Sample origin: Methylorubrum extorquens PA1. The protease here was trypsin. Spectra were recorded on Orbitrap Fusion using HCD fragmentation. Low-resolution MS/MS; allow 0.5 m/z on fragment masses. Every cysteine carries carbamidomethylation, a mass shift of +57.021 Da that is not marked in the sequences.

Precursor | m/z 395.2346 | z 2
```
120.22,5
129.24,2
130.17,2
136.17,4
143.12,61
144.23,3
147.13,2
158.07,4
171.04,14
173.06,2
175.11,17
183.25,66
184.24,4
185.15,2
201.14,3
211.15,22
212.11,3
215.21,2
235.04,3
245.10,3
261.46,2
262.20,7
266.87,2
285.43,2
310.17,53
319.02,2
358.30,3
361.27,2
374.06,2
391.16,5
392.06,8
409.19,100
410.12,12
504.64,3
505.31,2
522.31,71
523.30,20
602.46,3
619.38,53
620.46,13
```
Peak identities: 120.22 (immonium F); 143.12 (a(2)); 158.07 (y(1)-NH3); 171.04 (b(2)); 175.11 (y(1)); 245.10 (y(2)-NH3); 262.20 (y(2)); 310.17 (y(5)++); 391.16 (y(3)-H2O); 409.19 (y(3)); 410.12 (y(3) isotope); 505.31 (y(4)-NH3); 522.31 (y(4)); 523.30 (y(4) isotope); 619.38 (y(5)); 620.46 (y(5) isotope)
Interpretation: AVPLFSR (confidence 99%)
Monoisotopic mass: 788.4545 Da
Precursor mass error: +0.2 ppm
Explained intensity: 75%
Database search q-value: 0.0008